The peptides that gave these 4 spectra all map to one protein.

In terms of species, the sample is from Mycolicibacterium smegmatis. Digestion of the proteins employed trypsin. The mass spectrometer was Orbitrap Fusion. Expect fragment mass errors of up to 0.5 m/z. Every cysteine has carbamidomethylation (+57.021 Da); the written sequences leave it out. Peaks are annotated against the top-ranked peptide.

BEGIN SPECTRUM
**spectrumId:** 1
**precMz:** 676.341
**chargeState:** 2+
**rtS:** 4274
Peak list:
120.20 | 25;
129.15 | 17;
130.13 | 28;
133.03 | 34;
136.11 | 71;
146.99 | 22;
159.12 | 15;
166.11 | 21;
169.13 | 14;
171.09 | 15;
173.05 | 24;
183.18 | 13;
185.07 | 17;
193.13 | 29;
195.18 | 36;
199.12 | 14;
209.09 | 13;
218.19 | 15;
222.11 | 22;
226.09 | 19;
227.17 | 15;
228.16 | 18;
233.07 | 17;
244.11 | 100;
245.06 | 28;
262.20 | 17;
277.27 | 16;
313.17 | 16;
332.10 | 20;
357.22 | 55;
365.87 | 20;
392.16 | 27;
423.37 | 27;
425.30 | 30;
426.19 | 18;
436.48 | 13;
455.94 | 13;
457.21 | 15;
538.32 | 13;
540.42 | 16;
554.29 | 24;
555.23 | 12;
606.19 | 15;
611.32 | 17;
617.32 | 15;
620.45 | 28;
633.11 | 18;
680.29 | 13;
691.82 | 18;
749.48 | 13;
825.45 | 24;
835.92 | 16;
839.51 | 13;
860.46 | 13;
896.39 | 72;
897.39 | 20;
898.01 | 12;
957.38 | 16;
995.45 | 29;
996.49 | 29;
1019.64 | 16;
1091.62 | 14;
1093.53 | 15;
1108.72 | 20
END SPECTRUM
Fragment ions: 244.11 is b2, 896.39 is y8, 136.11 is immonium Y, 357.22 is b3, 425.30 is y3, 995.45 is y9, 130.13 is y1-NH3, 825.45 is y7, 146.99 is y1, 897.39 is y8 M+1, 1108.72 is y10, 226.09 is b2-H2O, 262.20 is y2, 129.15 is y1-H2O, 611.32 is y5, 540.42 is y4, 1091.62 is y10-NH3
Hits:
1) DQLVATIADYDK, probability 0.99

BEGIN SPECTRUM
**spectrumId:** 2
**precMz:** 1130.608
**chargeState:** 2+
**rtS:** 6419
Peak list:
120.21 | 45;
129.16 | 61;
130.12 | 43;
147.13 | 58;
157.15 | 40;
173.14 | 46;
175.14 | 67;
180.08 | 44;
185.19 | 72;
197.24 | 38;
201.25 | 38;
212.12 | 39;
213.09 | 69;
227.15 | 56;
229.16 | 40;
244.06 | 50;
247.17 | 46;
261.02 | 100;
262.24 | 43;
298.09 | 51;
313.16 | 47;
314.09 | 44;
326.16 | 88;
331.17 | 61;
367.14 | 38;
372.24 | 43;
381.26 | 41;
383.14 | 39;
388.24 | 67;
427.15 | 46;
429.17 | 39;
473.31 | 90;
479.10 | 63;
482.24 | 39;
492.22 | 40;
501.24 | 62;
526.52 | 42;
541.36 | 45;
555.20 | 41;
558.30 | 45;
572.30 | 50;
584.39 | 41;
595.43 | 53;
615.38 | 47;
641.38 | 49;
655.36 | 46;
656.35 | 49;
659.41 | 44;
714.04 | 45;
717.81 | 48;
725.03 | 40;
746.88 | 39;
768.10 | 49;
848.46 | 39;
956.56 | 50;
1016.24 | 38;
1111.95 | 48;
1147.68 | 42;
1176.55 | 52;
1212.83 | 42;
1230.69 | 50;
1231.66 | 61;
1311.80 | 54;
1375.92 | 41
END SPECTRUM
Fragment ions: 473.31 is b4, 326.16 is b3, 185.19 is a2, 213.09 is b2, 388.24 is y4, 501.24 is y5, 331.17 is y3, 147.13 is y1, 298.09 is a3, 313.16 is y3-H2O, 1147.68 is y10, 848.46 is y8
Hits:
1) VILM[+15.9949]LGNQVELWEAM[+15.9949]LGIAK, probability 0.99

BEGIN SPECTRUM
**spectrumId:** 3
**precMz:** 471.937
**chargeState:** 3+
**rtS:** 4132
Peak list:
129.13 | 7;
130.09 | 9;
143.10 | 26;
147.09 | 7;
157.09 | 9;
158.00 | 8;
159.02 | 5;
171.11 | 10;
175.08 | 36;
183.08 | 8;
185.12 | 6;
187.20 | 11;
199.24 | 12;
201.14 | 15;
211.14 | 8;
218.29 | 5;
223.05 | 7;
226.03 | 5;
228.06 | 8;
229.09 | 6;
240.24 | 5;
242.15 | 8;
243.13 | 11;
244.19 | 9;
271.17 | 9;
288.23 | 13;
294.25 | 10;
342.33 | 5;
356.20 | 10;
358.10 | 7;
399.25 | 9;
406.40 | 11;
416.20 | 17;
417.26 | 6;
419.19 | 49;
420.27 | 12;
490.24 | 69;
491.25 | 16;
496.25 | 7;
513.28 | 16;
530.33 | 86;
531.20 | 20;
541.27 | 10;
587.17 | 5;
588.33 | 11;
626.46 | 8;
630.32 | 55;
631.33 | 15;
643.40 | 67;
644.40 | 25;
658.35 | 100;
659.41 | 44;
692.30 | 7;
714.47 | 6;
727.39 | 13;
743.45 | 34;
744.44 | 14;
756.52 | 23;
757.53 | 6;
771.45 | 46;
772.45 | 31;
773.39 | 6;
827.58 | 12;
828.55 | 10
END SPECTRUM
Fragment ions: 658.35 is b6, 530.33 is y4, 490.24 is b4, 643.40 is y5, 419.19 is b3, 771.45 is b7, 659.41 is b6 M+1, 175.08 is y1, 644.40 is y5 M+1, 756.52 is y6, 531.20 is y4 M+1, 416.20 is y3, 513.28 is y4-NH3, 491.25 is b4 M+1, 288.23 is y2, 827.58 is y7, 420.27 is b3 M+1, 294.25 is b5²⁺, 399.25 is y3-NH3, 157.09 is y1-H2O, 271.17 is y2-NH3, 626.46 is y5-NH3, 129.13 is a1, 757.53 is y6 M+1, 417.26 is y3 M+1, 587.17 is b5
Hits:
1) RFDAPALLNQLR, probability 0.99

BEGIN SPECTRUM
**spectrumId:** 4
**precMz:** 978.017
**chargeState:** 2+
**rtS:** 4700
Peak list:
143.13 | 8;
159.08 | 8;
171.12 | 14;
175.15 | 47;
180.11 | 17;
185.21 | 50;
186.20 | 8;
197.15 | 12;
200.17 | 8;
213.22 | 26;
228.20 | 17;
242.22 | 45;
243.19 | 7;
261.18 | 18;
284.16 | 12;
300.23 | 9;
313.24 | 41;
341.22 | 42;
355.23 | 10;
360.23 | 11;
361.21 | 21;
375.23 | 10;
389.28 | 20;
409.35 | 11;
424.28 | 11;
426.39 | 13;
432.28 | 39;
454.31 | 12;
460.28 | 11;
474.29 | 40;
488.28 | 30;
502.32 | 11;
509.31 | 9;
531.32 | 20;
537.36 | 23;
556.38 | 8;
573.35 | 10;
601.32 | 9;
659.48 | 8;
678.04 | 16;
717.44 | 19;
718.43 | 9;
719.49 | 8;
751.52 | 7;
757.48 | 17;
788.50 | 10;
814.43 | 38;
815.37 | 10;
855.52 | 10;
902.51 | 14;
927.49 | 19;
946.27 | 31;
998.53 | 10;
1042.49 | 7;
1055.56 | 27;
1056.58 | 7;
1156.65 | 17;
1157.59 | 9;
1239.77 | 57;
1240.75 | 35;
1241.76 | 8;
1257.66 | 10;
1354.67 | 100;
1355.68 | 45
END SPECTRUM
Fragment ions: 1354.67 is y14, 175.15 is y1, 1355.68 is y14 M+1, 242.22 is b3, 341.22 is b4, 313.24 is a4, 474.29 is y4, 814.43 is y8, 1055.56 is y11, 361.21 is y3, 927.49 is y9, 1156.65 is y12, 757.48 is y7, 678.04 is y14²⁺, 171.12 is b2, 426.39 is a5, 454.31 is b5, 573.35 is a6, 1257.66 is y13, 815.37 is y8 M+1, 998.53 is y10, 1157.59 is y12 M+1, 601.32 is b6, 143.13 is a2, 1056.58 is y11 M+1, 751.52 is y15²⁺
Hits:
1) LGAVIM[+15.9949]PTTGALGPADLADR, probability 0.99

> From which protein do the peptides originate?
AMP-dependent synthetase and ligase (MSMEG_5650, A0R3Z5).

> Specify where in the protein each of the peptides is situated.
DQLVATIADYDK (13-24), VILMLGNQVELWEAMLGIAK (96-115), LGAVIMPTTGALGPADLADR (116-135), RFDAPALLNQLR (271-282).

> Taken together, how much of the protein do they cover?
64 of 562 residues; coverage 11%.